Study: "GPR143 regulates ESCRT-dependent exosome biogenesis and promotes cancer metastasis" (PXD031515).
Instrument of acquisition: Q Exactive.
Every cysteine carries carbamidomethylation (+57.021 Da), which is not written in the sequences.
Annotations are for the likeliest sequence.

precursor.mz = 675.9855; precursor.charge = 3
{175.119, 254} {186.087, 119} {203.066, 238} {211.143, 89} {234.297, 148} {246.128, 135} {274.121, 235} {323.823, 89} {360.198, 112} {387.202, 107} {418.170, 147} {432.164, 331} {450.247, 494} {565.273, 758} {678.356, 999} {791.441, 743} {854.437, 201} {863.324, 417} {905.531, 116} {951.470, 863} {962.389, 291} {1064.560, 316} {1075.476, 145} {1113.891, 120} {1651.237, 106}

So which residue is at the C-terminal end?
R, arginine.

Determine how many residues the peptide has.
Peptide length = 16 residues.

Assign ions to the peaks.
y(1) at 175.119, y(3) at 450.247, y(4) at 565.273, y(5) at 678.356, y(6) at 791.441, y(7) at 951.470, y(8) at 1064.560, b(2) at 203.066, b(7) at 863.324, b(7) 2+ at 432.164, b(8) at 962.389, b(9) at 1075.476, int(LC-CO) at 246.128, int(LC) at 274.121, int(LCL) at 387.202

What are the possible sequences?
SDEKNCEVLCLIDQFR [99%]

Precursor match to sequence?
The error is +2.5 ppm, given a calculated m/z of 675.9838.

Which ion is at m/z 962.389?
The ion observed at m/z 962.389 is b(8). It represents the first 8 residues (SDEKNCEV), charge 1+.